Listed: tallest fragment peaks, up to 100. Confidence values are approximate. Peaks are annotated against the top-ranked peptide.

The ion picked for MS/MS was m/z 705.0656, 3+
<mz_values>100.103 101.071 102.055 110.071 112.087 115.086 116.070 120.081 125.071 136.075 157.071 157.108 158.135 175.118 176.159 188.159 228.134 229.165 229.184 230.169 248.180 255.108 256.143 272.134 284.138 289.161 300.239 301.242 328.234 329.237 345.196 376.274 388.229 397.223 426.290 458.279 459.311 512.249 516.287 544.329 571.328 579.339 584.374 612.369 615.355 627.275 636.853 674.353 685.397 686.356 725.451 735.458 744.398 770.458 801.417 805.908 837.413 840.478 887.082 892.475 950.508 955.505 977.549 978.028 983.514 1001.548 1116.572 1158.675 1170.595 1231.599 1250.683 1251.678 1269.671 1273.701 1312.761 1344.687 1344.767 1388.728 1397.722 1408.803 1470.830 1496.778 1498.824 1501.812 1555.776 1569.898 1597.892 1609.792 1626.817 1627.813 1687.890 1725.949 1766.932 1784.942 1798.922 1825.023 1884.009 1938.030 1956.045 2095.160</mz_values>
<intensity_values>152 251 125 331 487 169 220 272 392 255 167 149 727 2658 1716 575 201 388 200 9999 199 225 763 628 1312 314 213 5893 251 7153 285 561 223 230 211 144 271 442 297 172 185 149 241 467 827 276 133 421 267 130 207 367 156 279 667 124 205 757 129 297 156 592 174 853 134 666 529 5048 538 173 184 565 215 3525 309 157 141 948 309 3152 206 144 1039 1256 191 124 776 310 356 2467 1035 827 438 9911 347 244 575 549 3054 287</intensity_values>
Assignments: Imm-Q 101.071, Imm-E 102.055, Imm-R-NH3 112.087, y1-H2O 157.108, y1 175.118, internal-VQ 228.134, whole tag 230.169, internal-PW-CO 256.143, y2-NH3 272.134, internal-PW 284.138, y2 289.161, a1 301.242, b1 329.237, y3 388.229, internal-PWL 397.223, b2 426.290, internal-PWLD 512.249, y4 516.287, internal-K[+229.1629]GE 544.329, y8-NH3++ 571.328, a3 584.374, b3 612.369, y5 615.355, internal-PWLDD 627.275, b8++ 685.397, y10-NH3++ 686.356, b4 725.451, y6 744.398, y7 801.417, b5 840.478, b6 955.505, y8 1158.675, y9 1273.701, b7 1312.761, y10 1388.728, a9 1470.830, b9 1498.824, y11 1501.812, a10 1569.898, b10 1597.892, y12 1687.890, b11 1725.949, y13-H2O 1766.932, y13 1784.942, b12 1825.023
Hits:
* [+229.1629]-VPWLDDK[+229.1629]GEVQVNR | 99%
Chemical formula: C89[13C]8H155N23[15N]2O27 | Calculated monoisotopic mass: 2112.1733 Da | Mass error: +0.8 ppm | Intensity explained: 70% | Cleavages seen: 13 of 13 | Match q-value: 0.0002 | Measured neutral mass: 2112.175 Da | Residues whose order the peaks leave open: none

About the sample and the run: Material from Nematostella vectensis was analysed. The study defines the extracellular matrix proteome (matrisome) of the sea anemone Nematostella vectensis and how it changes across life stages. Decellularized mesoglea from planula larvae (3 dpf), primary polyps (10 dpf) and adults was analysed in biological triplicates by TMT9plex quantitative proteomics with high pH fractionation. Recorded for this sample: material: decellularized mesoglea (extracellular matrix). The proteins underwent trypsin digestion. Note that the instrument was Q Exactive.